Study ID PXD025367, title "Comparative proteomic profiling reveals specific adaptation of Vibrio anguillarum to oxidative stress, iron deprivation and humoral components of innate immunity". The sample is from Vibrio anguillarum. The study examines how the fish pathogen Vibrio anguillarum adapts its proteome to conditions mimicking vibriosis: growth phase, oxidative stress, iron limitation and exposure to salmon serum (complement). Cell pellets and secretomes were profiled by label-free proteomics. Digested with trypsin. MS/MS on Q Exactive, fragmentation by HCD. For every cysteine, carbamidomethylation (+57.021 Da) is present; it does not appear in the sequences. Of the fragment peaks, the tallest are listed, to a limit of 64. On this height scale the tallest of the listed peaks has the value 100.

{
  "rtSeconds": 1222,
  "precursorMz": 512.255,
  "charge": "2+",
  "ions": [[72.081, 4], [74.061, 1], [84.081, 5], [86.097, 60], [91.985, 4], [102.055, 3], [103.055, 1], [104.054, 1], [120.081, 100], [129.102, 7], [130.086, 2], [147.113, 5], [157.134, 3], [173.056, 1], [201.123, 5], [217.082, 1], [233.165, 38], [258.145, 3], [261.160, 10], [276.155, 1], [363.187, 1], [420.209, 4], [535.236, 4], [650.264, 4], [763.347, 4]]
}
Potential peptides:
#1 FLLDDGSEK | 99%
Modifications: none | Molecular formula: C45H70N10O17 | Monoisotopic mass: 1022.4920 Da | Measured neutral mass: 1022.495 Da | Residues whose order the peaks leave open: F1-L2
Ions assigned:
- 84.081: K-NH3 immonium
- 86.097: L/I immonium
- 102.055: E immonium
- 120.081: F immonium
- 129.102: y1-H2O
- 130.086: y1-NH3
- 147.113: y1
- 173.056: int. DG
- 217.082: int. SE
- 233.165: a2
- 258.145: y2-H2O
- 261.160: b2
- 276.155: y2
- 363.187: y3
- 420.209: y4
- 535.236: y5
- 650.264: y6
- 763.347: y7